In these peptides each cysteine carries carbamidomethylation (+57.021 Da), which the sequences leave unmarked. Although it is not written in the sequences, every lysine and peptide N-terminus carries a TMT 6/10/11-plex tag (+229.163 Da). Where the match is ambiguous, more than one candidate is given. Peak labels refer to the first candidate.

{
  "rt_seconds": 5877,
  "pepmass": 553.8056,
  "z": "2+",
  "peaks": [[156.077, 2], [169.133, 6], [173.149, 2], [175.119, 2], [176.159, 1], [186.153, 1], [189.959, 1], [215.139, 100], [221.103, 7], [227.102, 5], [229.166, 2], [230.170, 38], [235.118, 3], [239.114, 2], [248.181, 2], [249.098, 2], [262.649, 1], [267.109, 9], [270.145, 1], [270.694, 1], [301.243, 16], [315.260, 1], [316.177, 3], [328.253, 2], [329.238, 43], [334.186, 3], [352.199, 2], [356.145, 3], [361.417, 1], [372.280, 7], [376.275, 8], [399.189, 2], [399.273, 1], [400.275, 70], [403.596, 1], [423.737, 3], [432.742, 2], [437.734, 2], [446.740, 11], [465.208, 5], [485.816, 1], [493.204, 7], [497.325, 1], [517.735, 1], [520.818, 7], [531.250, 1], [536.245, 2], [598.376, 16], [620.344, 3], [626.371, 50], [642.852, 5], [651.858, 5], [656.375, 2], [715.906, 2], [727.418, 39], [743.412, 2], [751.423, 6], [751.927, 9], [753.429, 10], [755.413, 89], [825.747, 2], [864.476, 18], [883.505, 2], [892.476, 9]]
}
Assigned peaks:
- 215.139: y2
- 352.199: y3
- 329.238: b1
- 400.275: b2
- 497.325: b3
- 626.371: b4
- 755.413: b5
- 892.476: b6
- 446.740: b6^2+
- 334.186: y3-H2O
- 437.734: b6-H2O^2+
- 301.243: a1
- 372.280: a2
- 598.376: a4
- 727.418: a5
- 864.476: a6
- 227.102: internal PE
- 235.118: internal HP
- 239.114: internal EH-CO
- 249.098: internal EH-H2O
- 267.109: internal EH
- 356.145: internal PEE
- 493.204: internal PEEH
- 230.170: tag ion
Likeliest peptide: VAPEEHPV
Match probability: 0.95
Alternative assignments: none found
Mods: only the fixed ones; Chemical formula: C47[13C]4H80N11[15N]O15; Precursor error: -0.4 ppm; Matched intensity: 82%; Cleavages seen: 6 of 7; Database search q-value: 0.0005

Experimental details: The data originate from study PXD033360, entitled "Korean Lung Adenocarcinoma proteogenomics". Sampled organism(s): Homo sapiens. Recorded for this sample: material: lung tissue; clinical group: never-smoker lung adenocarcinoma without EGFR or ALK alteration; extract: tryptic peptides, high-pH reversed-phase fraction, global proteome; fraction: 11. Protein digestion was performed with trypsin. How were the spectra acquired? On Q Exactive, using HCD.